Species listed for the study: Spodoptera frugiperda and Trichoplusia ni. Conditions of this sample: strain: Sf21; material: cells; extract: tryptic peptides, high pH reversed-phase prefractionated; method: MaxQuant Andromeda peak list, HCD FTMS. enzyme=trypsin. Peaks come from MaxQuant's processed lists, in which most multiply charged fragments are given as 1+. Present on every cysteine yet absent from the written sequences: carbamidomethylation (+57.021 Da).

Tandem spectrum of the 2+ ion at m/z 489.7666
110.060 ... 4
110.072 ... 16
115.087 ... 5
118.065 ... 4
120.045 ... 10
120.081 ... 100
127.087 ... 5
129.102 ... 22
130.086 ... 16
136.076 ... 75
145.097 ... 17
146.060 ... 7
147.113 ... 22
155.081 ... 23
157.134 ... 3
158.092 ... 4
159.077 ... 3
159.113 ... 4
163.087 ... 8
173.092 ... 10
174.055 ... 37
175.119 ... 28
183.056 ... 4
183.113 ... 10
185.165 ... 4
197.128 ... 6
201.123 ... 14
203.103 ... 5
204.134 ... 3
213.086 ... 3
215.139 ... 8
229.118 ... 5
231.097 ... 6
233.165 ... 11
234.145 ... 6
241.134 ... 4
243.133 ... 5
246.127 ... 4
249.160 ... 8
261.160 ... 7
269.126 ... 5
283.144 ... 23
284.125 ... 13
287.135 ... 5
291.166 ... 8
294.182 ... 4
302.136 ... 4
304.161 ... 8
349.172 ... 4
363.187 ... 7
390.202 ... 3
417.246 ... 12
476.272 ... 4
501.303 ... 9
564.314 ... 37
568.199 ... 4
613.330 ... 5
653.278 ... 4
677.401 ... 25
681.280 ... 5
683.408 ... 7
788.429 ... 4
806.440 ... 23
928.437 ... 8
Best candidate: ATEIFIER
Estimated probability: 0.99
Other candidates: n/a
Formula: C44H71N11O14
Calculated mass: 977.5182 Da
Bond coverage: 6 of 7
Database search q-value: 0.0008
Labelled peaks: imm(F) (120.081) | a2 (145.097) | b2-H2O (155.081) | y1-NH3 (158.092) | b2 (173.092) | y1 (175.119) | int(TE-CO) (203.103) | int(TE-H2O) (213.086) | int(EI-CO) (215.139) | int(TE) (231.097) | int(IF-CO) (233.165) | int(EI) (243.133) | int(IF) (261.160) | b3-H2O (284.125) | y2-NH3 (287.135) | b3 (302.136) | y2 (304.161) | int(EIF) (390.202) | y3 (417.246) | y4 (564.314) | y5 (677.401) | y6-H2O (788.429) | y6 (806.440)